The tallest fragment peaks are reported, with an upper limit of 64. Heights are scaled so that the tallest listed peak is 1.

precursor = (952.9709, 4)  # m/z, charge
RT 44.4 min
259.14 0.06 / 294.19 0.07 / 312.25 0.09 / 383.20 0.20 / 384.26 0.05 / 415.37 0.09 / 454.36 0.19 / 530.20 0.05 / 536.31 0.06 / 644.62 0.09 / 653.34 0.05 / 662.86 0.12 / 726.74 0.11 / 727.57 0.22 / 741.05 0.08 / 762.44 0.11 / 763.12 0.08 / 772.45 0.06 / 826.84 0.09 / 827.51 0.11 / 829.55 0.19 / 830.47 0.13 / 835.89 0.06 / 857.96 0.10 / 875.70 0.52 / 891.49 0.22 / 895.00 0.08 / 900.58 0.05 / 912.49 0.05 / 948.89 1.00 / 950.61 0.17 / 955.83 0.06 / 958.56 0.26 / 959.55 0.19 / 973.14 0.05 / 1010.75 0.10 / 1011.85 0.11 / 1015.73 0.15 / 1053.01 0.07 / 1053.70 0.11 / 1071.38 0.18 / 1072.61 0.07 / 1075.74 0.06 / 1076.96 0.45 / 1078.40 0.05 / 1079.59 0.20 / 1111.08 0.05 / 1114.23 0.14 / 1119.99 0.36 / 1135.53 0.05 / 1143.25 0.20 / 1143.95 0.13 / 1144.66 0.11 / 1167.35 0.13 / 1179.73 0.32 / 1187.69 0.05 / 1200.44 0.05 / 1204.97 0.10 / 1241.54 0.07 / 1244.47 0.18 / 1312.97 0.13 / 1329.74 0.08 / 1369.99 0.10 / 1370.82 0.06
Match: [Gln->pyro-Glu]-QTVAAQAKNYQHEAEQLQESLEEEIEGKNEILR
Probability: 99%
Molecular formula: C162H258N46O60 | Mass error: -0.2 ppm | Matched intensity: 47% | Backbone bonds with an ion: 14 of 32 | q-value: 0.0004 | Measured neutral mass: 3807.854 Da
Interpreted peaks: y6 772.45, y7 829.55, y7²⁺ 415.37, y8 958.56, y9²⁺ 536.31, y11 1329.74, y19²⁺ 1143.95, y26³⁺ 1053.01, y27³⁺ 1076.96, y29³⁺ 1143.25, b3 312.25, b4 383.20, b5 454.36, b7 653.34, b14²⁺ 762.44, b15²⁺ 826.84, b18²⁺ 1011.85, b20²⁺ 1119.99, b24²⁺ 1369.99, y9-H2O 1053.70, b3-H2O 294.19, precursor-H2O⁴⁺ 948.89, y8+i 959.55

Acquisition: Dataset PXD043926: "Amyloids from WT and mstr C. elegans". organism=Caenorhabditis elegans. Experimental condition: strain: N2; genotype: wild type; material: whole worms; time: young adult; extract: amyloid enrichment (water-recovered, NaCl-precipitated insoluble fraction). The digestion used trypsin. Instrument: Orbitrap Fusion Lumos (fragmentation by HCD). Fragments were measured at unit resolution, so match them within 0.5 m/z.